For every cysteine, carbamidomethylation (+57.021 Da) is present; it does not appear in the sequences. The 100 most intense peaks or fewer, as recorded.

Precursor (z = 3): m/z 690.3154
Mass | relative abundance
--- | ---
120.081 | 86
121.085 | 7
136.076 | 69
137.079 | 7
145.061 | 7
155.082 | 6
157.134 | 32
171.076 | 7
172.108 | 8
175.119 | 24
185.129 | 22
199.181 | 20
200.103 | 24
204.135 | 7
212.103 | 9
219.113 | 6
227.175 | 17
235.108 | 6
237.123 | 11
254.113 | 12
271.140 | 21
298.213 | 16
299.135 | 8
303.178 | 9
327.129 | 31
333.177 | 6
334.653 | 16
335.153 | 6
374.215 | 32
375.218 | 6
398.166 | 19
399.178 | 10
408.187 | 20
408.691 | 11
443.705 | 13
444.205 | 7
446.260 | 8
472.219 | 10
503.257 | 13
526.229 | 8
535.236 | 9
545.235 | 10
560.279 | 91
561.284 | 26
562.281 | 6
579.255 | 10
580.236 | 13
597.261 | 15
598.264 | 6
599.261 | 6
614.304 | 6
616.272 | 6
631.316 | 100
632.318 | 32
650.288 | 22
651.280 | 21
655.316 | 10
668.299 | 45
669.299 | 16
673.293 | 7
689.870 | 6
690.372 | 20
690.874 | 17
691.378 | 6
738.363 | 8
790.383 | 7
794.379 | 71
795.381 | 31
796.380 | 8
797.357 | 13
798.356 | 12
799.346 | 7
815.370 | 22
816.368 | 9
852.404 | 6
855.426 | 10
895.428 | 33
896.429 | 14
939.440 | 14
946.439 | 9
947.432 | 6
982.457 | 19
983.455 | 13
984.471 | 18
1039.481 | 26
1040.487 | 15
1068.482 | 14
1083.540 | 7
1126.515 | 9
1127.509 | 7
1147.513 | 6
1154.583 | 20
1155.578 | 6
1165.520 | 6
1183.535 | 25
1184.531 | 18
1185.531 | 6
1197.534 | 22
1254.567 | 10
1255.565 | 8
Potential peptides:
1. QAAPNDAFAGSGSTYAGEAQR: 0.99
Mods: none
Monoisotopic mass: 2067.9246 Da
Error: -0.1 ppm
Cleavages seen: 17 of 20
From protein: Tim44-like domain protein (C7S16_2918, A0AAW9CUZ7)
Order not fixed by the main ion series: Q1-A2, P4-D6
Assignments:
m/z 120.081: immonium F
m/z 121.085: immonium F isotope
m/z 136.076: immonium Y
m/z 137.079: immonium Y isotope
m/z 145.061: internal GS
m/z 172.108: a2
m/z 175.119: y1
m/z 200.103: b2
m/z 212.103: internal PN
m/z 219.113: internal AF
m/z 235.108: internal YA
m/z 254.113: b3-NH3
m/z 271.140: b3
m/z 303.178: y2
m/z 327.129: internal PND
m/z 374.215: y3
m/z 375.218: y3 isotope
m/z 398.166: internal APND
m/z 503.257: y4
m/z 545.235: internal PNDAF
m/z 560.279: y5
m/z 561.284: y5 isotope
m/z 579.255: b6-H2O
m/z 580.236: b6-NH3
m/z 597.261: b6
m/z 598.264: b6 isotope
m/z 616.272: internal PNDAFA
m/z 631.316: y6
m/z 632.318: y6 isotope
m/z 650.288: b7-H2O
m/z 651.280: b7-NH3
m/z 668.299: b7
m/z 669.299: b7 isotope
m/z 794.379: y7
m/z 795.381: y7 isotope
m/z 796.380: y7 2nd isotope
m/z 797.357: b8-H2O
m/z 798.356: b8-H2O isotope
m/z 815.370: b8
m/z 816.368: b8 isotope
m/z 895.428: y8
m/z 896.429: y8 isotope
m/z 982.457: y9
m/z 983.455: y9 isotope
m/z 1039.481: y10
m/z 1040.487: y10 isotope
m/z 1126.515: y11
m/z 1127.509: y11 isotope
m/z 1165.520: y12-H2O
m/z 1183.535: y12
m/z 1184.531: y12 isotope
m/z 1185.531: y12 2nd isotope
m/z 1254.567: y13
m/z 1255.565: y13 isotope

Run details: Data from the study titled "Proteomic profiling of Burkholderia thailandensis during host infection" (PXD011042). Species in the dataset: Homo sapiens and Burkholderia thailandensis. Experimental condition: extract: total lysate (input); fraction: gel band 9. Enzyme used for proteolysis: trypsin. MS used: Q Exactive.